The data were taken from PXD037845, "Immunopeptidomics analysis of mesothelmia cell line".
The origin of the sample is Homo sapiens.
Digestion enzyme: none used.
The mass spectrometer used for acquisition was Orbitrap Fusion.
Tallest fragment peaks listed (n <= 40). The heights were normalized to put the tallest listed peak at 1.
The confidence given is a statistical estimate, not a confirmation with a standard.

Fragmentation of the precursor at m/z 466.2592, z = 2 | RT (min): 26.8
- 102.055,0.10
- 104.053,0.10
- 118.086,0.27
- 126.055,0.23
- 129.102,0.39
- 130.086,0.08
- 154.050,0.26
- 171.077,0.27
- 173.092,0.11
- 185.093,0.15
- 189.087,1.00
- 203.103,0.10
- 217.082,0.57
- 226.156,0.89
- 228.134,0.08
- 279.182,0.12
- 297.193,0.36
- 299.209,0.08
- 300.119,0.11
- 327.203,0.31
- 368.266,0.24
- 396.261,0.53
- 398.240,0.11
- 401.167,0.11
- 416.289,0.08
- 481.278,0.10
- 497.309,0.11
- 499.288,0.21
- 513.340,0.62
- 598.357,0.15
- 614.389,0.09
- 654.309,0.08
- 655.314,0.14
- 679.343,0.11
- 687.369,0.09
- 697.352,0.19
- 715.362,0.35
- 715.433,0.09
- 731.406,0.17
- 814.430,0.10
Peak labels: Imm-E 102.06 | y1 118.09 | a2 189.09 | b2 217.08 | int. PKA 297.19 | int. KAV 299.21 | b3-H2O 300.12 | int. TPK 327.20 | int. PKAV 396.26 | int. TPKA 398.24 | b4-H2O 401.17 | y4 416.29 | y5 513.34 | y6 614.39 | a7 687.37 | b7-H2O 697.35 | b7 715.36 | y7 715.43 | b8 814.43
Leading candidate: SETTPKAVV
Chance of being right: 99%
Elemental formula: C40H70N10O15; Calculated monoisotopic mass: 930.5022 Da; Precursor error: +1.8 ppm; Explained intensity: 56%; Cleavages seen: 6 of 8; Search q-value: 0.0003; Protein match: E3 SUMO-protein ligase RanBP2 (RANBP2, P49792); Protein positions: 2501-2509; Taxon: Homo sapiens; Observed mass: 930.504 Da